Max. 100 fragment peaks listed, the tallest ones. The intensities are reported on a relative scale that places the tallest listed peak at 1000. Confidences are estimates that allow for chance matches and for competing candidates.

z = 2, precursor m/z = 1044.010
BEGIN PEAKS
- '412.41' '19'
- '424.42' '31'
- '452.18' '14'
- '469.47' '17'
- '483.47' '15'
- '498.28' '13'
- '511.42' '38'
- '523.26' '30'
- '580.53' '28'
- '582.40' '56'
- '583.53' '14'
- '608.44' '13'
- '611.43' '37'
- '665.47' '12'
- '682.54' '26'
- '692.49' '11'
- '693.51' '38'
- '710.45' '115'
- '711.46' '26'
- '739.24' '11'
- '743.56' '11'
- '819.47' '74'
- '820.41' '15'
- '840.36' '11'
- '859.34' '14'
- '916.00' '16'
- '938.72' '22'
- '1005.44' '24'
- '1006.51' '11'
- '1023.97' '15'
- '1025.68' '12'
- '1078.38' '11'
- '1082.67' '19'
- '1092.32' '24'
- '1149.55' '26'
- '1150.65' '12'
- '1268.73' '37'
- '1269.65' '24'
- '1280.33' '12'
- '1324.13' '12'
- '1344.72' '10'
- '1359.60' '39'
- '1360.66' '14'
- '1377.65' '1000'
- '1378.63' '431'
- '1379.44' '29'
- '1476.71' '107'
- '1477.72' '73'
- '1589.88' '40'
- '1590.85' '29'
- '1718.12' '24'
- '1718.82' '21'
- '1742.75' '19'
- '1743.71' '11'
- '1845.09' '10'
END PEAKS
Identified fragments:
  498.28 b5+
  611.43 b6+
  682.54 a7+
  692.49 b7-H2O+
  693.51 b7-NH3+
  710.45 b7+
  711.46 b7+ 13C
  819.47 y7+
  820.41 y7+ 13C
  938.72 b9+
  1005.44 y9+
  1006.51 y9+ 13C
  1149.55 y11+
  1150.65 y11+ 13C
  1268.73 b13+
  1269.65 b13+ 13C
  1359.60 y13-H2O+
  1377.65 y13+
  1378.63 y13+ 13C
  1476.71 y14+
  1477.72 y14+ 13C
  1589.88 y15+
  1590.85 y15+ 13C
Putative peptide: AQGIQIVPMGSGEPDFDTPK
Confidence in the match: 0.99
Could also be: none
PTMs: none; Formula: C91H143N23O31S; Theoretical neutral mass: 2086.0041 Da; Bond coverage: 6 of 19; Neutral mass: 2086.005 Da

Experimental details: The study covers Bathymodiolus thermophilus and Bathymodiolus azoricus. Conditions of this sample: material: gill tissue. Proteolysis was carried out with trypsin. Fragments were measured at unit resolution, so match them within 0.5 m/z.